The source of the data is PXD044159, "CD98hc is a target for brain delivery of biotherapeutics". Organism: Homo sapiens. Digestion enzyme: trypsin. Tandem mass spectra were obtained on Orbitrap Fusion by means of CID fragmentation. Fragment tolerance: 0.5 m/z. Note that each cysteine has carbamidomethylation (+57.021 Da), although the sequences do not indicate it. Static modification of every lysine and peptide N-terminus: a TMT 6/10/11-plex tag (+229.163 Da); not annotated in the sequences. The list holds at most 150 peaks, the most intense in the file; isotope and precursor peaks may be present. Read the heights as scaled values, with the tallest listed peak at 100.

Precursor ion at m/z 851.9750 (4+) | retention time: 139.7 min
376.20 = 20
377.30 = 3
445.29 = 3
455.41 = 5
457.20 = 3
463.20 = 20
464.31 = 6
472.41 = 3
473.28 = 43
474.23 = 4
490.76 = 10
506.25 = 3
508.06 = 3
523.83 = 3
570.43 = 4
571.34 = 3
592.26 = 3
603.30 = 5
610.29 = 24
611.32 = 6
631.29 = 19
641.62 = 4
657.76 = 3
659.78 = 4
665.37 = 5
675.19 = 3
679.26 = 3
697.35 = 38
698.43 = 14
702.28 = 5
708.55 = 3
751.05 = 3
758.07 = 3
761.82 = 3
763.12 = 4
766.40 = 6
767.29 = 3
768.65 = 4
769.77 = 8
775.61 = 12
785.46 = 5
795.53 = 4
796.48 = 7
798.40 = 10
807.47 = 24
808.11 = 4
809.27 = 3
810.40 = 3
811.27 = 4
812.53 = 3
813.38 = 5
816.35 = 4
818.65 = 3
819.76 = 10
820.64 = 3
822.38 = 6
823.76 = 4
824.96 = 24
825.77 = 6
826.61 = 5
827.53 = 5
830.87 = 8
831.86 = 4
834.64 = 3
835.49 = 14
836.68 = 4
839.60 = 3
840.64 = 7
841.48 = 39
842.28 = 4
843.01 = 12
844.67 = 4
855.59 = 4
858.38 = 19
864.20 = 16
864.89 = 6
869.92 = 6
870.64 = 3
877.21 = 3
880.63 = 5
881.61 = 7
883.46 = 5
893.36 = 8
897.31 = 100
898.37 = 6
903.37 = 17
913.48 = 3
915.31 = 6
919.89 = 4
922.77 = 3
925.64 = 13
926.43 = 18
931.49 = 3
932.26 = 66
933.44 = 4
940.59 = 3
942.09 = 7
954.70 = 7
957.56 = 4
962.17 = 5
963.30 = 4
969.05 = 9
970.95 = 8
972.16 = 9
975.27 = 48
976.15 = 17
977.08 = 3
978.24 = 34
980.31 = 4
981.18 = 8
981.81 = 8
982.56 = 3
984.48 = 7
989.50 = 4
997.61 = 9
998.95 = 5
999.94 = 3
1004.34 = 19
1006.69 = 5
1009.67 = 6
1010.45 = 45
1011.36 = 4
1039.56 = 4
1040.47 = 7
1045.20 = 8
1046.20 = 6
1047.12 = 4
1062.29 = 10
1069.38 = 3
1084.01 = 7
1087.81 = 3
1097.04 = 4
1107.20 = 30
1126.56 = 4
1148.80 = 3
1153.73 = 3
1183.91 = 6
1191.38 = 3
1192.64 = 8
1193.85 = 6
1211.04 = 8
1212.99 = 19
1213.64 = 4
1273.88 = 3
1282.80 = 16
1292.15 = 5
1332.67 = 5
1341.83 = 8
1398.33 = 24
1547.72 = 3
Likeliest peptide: ASGWPLPTNEEMTLVKPDGTVLHPK, probability 99%
Modified residues: only the fixed ones
Theoretical neutral mass: 3403.8782 Da
Share of listed intensity explained: 36%
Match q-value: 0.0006
From protein: Angiopoietin-1 receptor (TEK, Q02763)
Residues: 372-396
Protein's organism: Homo sapiens
Observed mass: 3403.871 Da
Assigned peaks: y13++ 932.26; b24+++ 1010.45; y2+ 473.28; b6+ 841.48; b23+++ 978.24; b16++ 1107.20; y11++ 824.96; y3+ 610.29; b22++ 1398.33; y1+ 376.20; b18++ 1212.99; b4+ 631.29; y19++ 1282.80; y21+++ 925.64; y10++ 775.61; y15++ 1062.29; y7++ 490.76; y14++ 997.61; y20+++ 893.36; y9+ 1192.64; y3+ isotope 611.32; b8+ 1039.56; y2+ isotope 474.23; b3+ 445.29; y1+ isotope 377.30